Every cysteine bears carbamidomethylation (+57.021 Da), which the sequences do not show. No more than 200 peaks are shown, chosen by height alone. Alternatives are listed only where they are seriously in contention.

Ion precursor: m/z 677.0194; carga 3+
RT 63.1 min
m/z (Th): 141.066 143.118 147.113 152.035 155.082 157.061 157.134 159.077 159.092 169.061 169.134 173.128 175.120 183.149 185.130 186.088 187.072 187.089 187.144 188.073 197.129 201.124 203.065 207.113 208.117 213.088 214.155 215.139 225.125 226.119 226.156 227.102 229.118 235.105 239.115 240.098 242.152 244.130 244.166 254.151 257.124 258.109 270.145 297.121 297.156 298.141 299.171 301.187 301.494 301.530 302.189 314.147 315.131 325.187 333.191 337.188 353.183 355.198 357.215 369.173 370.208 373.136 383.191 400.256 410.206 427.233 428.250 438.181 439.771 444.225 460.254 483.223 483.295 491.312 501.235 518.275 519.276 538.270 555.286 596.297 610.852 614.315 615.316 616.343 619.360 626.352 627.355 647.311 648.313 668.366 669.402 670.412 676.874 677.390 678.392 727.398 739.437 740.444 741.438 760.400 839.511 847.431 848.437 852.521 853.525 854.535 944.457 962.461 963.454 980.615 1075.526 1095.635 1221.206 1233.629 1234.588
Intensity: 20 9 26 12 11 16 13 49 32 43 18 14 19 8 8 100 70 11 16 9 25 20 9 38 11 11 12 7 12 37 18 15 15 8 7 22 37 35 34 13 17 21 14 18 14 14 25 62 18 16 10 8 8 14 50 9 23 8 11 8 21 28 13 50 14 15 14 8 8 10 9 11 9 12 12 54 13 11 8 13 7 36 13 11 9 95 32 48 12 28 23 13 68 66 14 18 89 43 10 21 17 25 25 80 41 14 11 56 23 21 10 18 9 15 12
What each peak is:
ion	m/z
y1	147.113
imm. W	159.092
b2-NH3	169.061
b2	186.088
b2+i	187.089
internal EGQ-H2O	297.121
b3	299.171
internal EGQ	315.131
y2	333.191
internal QLQ	370.208
b4-NH3	410.206
b4	427.233
y3-NH3	444.225
internal LQQI	483.295
y4	518.275
y4+i	519.276
y9²⁺	538.270
b5	555.286
y5	647.311
y5+i	648.313
b6	668.366
y6	760.400
y7	847.431
y7+i	848.437
y8-H2O	944.457
y8	962.461
y9	1075.526
y11	1233.629
Possible peptides:
1. GQLQQIQGTIDSLEGQWK: confident, 99%
Modifications: none
Calculated monoisotopic mass: 2028.0276 Da
Error: +4.3 ppm
Intensity explained: 27%
Bonds covered: 14 of 17
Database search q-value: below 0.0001
From protein: WXG100 family type VII secretion target (OGH68_27070, A0ABY6ICM5)
Position in protein: 28-45

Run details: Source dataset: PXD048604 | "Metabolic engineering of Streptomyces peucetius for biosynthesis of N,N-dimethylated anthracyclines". Source species: Streptomyces peucetius subsp. caesius. The proteins underwent trypsin digestion. Instrument and fragmentation method: Q Exactive HF, HCD.